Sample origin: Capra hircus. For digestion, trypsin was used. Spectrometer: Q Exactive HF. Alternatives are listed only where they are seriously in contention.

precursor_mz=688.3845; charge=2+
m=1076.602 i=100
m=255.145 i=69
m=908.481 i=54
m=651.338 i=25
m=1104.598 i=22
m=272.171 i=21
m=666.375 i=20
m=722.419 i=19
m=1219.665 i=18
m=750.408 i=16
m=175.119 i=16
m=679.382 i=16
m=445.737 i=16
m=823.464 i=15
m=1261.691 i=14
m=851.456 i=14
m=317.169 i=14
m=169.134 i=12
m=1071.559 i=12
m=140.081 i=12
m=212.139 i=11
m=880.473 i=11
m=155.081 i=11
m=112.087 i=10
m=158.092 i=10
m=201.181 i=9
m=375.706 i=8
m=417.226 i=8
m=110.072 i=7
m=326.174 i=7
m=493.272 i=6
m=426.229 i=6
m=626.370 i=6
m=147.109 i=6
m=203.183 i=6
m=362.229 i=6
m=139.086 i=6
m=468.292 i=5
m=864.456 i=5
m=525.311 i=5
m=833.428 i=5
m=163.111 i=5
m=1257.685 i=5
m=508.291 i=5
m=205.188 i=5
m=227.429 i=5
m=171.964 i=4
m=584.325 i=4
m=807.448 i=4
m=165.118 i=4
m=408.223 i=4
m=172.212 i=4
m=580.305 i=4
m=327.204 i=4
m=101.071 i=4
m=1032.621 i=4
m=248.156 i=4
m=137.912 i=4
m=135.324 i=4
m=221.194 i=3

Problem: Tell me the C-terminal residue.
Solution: Arginine [R].

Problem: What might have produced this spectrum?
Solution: (itraq8)-M(cam)SAVTGPVPR, 0.90

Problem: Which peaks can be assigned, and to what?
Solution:
| m/z | ion |
|---|---|
| 175.119 | y1 |
| 272.171 | y2 |
| 468.292 | y4 |
| 525.311 | y5 |
| 626.370 | y6 |
| 493.272 | b1 |
| 580.305 | b2 |
| 651.338 | b3 |
| 750.408 | b4 |
| 851.456 | b5 |
| 908.481 | b6 |
| 1104.598 | b8 |
| 158.092 | y1-NH3 |
| 255.145 | y2-NH3 |
| 508.291 | y5-NH3 |
| 722.419 | a4 |
| 823.464 | a5 |
| 1076.602 | a8 |
| 679.382 | precursor-H2O++ |
| 112.087 | immonium R-NH3 |

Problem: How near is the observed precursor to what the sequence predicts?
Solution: The m/z calculates to 688.3871, so the error is -3.8 ppm.

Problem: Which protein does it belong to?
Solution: Fibrinogen alpha chain (A0A8C2RG60), residues 261 to 270 (other genes whose proteins hold it: 2).

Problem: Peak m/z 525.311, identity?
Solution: The identity of the m/z 525.311 peak is y5: the last 5 residues (GPVPR), charge 1+.

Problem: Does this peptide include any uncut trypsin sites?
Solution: Missed sites: 0.